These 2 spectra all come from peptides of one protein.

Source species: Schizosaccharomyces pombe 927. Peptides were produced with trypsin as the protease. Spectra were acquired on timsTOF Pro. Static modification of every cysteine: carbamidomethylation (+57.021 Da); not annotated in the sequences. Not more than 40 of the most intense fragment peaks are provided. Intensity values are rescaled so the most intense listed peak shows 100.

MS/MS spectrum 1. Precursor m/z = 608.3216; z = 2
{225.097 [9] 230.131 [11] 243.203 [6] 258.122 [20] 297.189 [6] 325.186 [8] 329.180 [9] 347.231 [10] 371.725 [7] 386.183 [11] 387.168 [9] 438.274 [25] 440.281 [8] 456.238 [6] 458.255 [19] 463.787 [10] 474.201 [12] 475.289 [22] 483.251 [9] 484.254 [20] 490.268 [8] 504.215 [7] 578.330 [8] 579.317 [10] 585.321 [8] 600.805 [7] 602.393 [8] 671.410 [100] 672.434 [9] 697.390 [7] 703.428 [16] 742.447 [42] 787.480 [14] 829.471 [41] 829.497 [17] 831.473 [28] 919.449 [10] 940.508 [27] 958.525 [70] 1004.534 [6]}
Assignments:
a2	230.131
b2	258.122
internal PVQ	325.186
internal QLS	329.180
y3	347.231
y7++	371.725
b3	387.168
internal PVQL	438.274
y4-NH3	458.255
b4	474.201
y4	475.289
y6	671.410
y7	742.447
y8	829.471
y9-H2O	940.508
y9	958.525
Putative peptide: AWESAPVQLSK
Assignment confidence: firm
Other contenders: -

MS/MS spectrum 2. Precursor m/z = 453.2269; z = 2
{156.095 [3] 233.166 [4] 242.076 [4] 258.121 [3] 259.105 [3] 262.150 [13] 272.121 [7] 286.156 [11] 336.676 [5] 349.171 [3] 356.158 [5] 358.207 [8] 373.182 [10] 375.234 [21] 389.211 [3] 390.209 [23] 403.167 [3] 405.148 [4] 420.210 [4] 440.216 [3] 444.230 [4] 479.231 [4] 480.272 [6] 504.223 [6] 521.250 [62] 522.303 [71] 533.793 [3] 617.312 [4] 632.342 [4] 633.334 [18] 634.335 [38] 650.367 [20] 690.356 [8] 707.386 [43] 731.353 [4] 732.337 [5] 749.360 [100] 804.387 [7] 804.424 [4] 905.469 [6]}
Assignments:
b3	272.121
y3-NH3	373.182
y3	390.209
y4-NH3	504.223
y4	521.250
y5-NH3	617.312
y5	634.335
y6-NH3	732.337
y6	749.360
Putative peptide: GVDIMSQR
Assignment confidence: firm
Other contenders: -

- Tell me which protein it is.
  Mitochondrial import inner membrane translocase subunit tim44 (tim44, O60084).

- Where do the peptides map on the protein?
  AWESAPVQLSK (112-122), GVDIMSQR (344-351).

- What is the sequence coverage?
  4% of the protein: 19 of 427 residues.